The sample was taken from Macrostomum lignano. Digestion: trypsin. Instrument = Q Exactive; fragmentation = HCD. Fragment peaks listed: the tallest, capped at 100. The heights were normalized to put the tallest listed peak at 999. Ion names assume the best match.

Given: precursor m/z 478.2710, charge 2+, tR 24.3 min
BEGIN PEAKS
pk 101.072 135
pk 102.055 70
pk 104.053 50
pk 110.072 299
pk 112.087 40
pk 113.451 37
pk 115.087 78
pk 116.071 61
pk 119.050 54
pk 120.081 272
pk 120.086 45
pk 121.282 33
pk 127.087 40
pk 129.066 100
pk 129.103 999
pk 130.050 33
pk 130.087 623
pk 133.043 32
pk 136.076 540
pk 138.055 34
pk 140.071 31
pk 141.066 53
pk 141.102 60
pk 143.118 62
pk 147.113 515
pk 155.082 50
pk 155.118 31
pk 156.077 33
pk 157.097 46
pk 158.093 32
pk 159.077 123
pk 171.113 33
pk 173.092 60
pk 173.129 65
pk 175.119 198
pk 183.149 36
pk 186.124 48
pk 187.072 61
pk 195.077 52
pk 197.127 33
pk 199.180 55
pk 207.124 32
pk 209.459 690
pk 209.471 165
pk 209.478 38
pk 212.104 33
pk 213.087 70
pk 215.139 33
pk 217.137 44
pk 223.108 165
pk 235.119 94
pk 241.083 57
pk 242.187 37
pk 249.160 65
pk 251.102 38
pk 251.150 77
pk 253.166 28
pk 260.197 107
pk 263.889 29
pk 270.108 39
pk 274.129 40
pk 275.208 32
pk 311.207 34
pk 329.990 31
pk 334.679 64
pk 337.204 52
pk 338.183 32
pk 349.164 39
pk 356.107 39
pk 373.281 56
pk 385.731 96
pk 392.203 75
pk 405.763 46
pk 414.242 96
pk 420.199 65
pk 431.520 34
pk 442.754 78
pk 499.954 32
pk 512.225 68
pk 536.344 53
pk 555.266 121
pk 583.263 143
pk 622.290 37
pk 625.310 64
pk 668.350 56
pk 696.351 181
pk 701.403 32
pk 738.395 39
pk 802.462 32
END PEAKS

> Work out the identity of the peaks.
101.072  a2
110.072  imm(H)
129.066  b2
129.103  y1-H2O
130.087  y1-NH3
136.076  imm(Y)
147.113  y1
158.093  a3
212.104  internal GGP
242.187  y2-H2O
260.197  y2
337.204  y5++
349.164  internal GGPH
373.281  y3
385.731  y6++
392.203  a5
414.242  y7++
420.199  b5
442.754  y8++
536.344  y4
555.266  a6
583.263  b6
668.350  a7
696.351  b7

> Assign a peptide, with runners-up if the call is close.
AGGPHYLLK (0.99)

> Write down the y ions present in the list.
y1, y2, y3, y4, y5, y6, y7 and y8.

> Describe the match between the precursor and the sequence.
Since the calculated m/z is 478.2716, the error works out to -1.3 ppm.